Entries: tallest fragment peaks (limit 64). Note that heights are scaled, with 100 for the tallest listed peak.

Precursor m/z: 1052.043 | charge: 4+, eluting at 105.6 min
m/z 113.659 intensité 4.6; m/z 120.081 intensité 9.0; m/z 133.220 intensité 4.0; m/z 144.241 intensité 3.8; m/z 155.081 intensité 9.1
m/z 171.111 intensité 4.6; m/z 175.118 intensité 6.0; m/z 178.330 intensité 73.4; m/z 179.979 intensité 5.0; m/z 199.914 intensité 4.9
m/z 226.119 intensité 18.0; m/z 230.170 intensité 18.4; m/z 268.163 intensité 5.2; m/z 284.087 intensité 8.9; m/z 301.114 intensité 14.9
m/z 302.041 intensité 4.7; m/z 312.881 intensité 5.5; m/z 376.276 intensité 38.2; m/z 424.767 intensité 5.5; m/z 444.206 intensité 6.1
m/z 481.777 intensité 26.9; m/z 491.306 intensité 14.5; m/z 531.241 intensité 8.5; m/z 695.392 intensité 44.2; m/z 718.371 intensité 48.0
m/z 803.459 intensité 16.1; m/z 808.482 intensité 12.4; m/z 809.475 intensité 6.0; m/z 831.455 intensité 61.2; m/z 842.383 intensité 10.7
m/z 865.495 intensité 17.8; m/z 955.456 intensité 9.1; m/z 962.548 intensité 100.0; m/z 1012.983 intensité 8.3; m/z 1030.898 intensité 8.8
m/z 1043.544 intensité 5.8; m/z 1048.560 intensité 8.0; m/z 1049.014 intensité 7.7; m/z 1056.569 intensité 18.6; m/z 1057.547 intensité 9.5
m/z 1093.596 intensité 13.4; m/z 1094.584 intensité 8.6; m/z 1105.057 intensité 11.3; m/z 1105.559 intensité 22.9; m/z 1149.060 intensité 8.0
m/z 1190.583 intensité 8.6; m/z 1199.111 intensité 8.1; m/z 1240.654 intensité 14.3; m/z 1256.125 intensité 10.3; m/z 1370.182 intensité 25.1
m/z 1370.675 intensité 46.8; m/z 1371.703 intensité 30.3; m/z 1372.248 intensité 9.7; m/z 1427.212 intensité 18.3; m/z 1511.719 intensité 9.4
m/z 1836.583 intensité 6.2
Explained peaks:
376.276  y1
491.306  y2
695.392  y4
808.482  y5
865.495  y6
962.548  y7
481.777  y7++
1093.596  y8
1240.654  y9
718.371  b4
831.455  b5
1056.569  b7
1511.719  b12
1012.983  b16++
1105.057  b18++
1199.111  b20++
1256.125  b22++
1370.182  b24++
1190.583  b20-NH3++
803.459  a5
155.081  internal-PG
171.111  internal-GL
226.119  internal-PQ
268.163  internal-PGL
120.081  immonium F
230.170  cleaved tag
1105.559  b18++ 13C
1370.675  b24++ 13C
Top candidate: (+229.16)-TSWNIPQPGEGDVREEALSTGGLDLIFMPGLGFDK(+229.16) (0.99)
Formula: C183[13C]8H296N44[15N]2O58S | Intensity explained: 68% | Bonds covered: 17 of 34 | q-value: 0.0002 | Protein match: 5-formyltetrahydrofolate cyclo-ligase (MTHFS, P49914) | Observed mass: 4204.143 Da

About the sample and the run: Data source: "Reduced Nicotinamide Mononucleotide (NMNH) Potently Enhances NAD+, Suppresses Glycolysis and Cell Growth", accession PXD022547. Sample species: Homo sapiens. Experimental condition: material: cultured cells. Peptides were produced with trypsin as the protease. Spectra from Orbitrap Fusion Lumos, fragmentation method HCD.